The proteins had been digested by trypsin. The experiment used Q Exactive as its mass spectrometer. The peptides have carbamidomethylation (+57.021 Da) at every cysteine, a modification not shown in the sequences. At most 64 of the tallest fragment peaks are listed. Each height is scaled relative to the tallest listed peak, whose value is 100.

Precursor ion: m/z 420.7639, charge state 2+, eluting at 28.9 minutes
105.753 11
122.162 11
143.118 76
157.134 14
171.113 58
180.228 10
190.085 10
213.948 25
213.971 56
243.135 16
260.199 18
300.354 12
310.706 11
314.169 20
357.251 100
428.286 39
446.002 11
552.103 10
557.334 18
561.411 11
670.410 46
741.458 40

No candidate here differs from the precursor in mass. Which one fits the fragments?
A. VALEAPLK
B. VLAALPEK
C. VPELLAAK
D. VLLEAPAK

A. The b and y ion matches total 7 for A, 2 for B, 1 for C and 1 for D.

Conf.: 99%
Ion assignments:
m/z 357.251: y3
m/z 143.118: a2
m/z 171.113: b2
m/z 670.410: y6
m/z 741.458: y7
m/z 428.286: y4
m/z 557.334: y5
m/z 260.199: y2
m/z 243.135: int. LE